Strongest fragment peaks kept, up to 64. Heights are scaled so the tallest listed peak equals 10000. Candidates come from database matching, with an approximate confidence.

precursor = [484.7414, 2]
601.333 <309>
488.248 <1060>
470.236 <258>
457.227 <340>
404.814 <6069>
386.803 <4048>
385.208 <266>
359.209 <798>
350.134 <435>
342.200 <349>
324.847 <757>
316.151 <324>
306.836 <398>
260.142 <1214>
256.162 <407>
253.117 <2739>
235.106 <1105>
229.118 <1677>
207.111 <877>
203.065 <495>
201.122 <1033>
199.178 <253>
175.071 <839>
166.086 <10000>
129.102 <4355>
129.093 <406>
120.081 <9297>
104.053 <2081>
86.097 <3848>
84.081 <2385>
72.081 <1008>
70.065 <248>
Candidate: MKVEIDSF - 0.99
PTMs: none; Theoretical neutral mass: 967.4685 Da; Share of listed intensity explained: 70%; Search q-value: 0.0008; Organism: Saccharomyces cerevisiae; Observed mass: 967.468 Da; Cleavage: one end was not made by the enzyme
Ion assignments: 72.081 [immonium V]; 84.081 [immonium K-NH3]; 86.097 [immonium L/I]; 104.053 [immonium M]; 120.081 [immonium F]; 166.086 [y1+]; 175.071 [internal-DS-CO]; 201.122 [internal-VE-CO]; 203.065 [internal-DS]; 229.118 [internal-VE]; 235.106 [y2-H2O+]; 253.117 [y2+]; 260.142 [b2+]; 316.151 [internal-IDS]; 342.200 [internal-VEI]; 350.134 [y3-H2O+]; 359.209 [b3+]; 457.227 [internal-VEID]; 470.236 [b4-H2O+]; 488.248 [b4+]; 601.333 [b5+]

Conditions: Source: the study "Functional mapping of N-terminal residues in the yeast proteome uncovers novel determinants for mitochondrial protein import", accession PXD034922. Taxonomy: Saccharomyces cerevisiae. Recorded for this sample: strain: BY4741; material: cells; genotype: MAK3-protein A tagged; treatment: bait Mak3p (NatC); extract: IgG affinity purification of translating ribosomes (sel-TRAP). Digestion of the proteins employed trypsin. Spectra from Q Exactive, fragmentation method HCD.